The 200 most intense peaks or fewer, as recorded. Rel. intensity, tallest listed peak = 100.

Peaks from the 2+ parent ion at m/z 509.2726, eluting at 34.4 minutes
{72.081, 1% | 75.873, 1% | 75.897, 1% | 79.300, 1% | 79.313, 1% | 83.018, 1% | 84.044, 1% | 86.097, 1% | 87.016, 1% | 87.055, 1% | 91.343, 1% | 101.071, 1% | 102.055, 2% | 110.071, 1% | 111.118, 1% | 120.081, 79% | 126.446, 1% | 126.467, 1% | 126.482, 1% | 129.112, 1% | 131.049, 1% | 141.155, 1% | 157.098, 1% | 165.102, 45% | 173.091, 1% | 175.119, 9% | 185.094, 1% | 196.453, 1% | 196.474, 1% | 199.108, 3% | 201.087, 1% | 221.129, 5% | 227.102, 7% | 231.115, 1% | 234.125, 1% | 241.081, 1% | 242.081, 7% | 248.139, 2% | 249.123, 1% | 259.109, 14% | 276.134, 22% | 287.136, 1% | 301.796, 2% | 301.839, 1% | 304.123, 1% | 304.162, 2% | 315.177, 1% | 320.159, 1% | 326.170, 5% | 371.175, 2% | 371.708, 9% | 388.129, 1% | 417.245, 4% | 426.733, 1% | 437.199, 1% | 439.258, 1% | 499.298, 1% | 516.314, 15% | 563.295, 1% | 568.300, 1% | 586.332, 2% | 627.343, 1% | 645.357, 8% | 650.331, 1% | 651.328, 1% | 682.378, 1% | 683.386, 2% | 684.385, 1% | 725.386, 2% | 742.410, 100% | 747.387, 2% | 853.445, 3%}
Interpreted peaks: 175.119 [y1] | 304.162 [y2] | 417.245 [y3] | 516.314 [y4] | 645.357 [y5] | 742.410 [y6] | 371.708 [y6^2] | 276.134 [b2] | 287.136 [y2-NH3] | 627.343 [y5-H2O] | 725.386 [y6-NH3] | 853.445 [y7-NH3] | 426.733 [y7-H2O^2] | 259.109 [b2-NH3] | 248.139 [a2] | 199.108 [int(PE-CO)] | 227.102 [int(PE)] | 326.170 [int(PEV)] | 439.258 [int(PEVL)] | 568.300 [int(PEVLE)] | 72.081 [immonium V] | 84.044 [immonium E-H2O] | 86.097 [immonium L/I] | 101.071 [immonium Q] | 102.055 [immonium E] | 120.081 [immonium F] | 129.112 [immonium R]
Best hit: FQPEVLER (0.99)
Modified residues: none
Calculated monoisotopic mass: 1016.5291 Da
Precursor error: +1.5 ppm
Backbone bonds with an ion: 6 of 7
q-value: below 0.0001
From protein: Trafficking protein particle complex subunit (SMACR_07971, A0A8S8ZRA3)
Residues: 226-233
Species: Sordaria macrospora
Precursor neutral mass: 1016.531 Da
Order taken from the database: F1-Q2

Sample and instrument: organism=Sordaria macrospora. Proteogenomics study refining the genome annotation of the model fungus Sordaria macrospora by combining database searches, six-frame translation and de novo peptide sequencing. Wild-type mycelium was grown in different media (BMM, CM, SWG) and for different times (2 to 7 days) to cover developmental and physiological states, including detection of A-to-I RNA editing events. Conditions of this sample: strain: R19027 (wild type); genotype: wild type; genome: PRJNA391581; material: mycelium; time: 7 days; medium: BMM liquid medium; method: trypsin digestion, pH 8. Proteins were subjected to digestion with trypsin.